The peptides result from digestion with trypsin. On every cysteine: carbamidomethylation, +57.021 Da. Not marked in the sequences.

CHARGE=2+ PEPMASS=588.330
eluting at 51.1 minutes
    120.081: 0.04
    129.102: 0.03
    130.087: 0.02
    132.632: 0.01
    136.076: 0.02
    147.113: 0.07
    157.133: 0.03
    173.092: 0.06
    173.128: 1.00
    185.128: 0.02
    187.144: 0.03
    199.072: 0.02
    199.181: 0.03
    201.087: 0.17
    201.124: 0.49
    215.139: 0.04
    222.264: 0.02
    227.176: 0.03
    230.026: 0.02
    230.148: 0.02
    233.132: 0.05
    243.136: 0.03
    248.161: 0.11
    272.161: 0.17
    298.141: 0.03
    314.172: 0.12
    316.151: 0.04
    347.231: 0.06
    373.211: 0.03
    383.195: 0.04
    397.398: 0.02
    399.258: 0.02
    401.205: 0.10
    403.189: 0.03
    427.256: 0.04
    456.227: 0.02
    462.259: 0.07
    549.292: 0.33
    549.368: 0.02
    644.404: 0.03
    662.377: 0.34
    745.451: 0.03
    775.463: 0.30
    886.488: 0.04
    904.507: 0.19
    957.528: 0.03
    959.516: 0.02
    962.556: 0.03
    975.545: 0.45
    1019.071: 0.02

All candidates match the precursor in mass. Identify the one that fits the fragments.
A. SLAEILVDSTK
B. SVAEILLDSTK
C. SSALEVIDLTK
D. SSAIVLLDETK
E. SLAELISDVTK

E. Count of matched b and y ions: 10 for A, 2 for B, 2 for C, 2 for D and 12 for E.

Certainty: 0.99
Peak identities: 147.113 y1+, 248.161 y2+, 347.231 y3+, 462.259 y4+, 549.292 y5+, 662.377 y6+, 775.463 y7+, 904.507 y8+, 975.545 y9+, 201.124 b2+, 272.161 b3+, 401.205 b4+, 129.102 y1-H2O+, 130.087 y1-NH3+, 230.148 y2-H2O+, 886.488 y8-H2O+, 957.528 y9-H2O+, 383.195 b4-H2O+, 173.128 a2+, 373.211 a4+, 157.133 internal LA-CO, 173.092 internal AE-CO, 185.128 internal LA, 199.181 internal LI-CO, 201.087 internal AE, 215.139 internal EL-CO, 227.176 internal LI, 243.136 internal EL, 298.141 internal ISD-H2O, 314.172 internal LAE, 316.151 internal ISD, 427.256 internal LAEL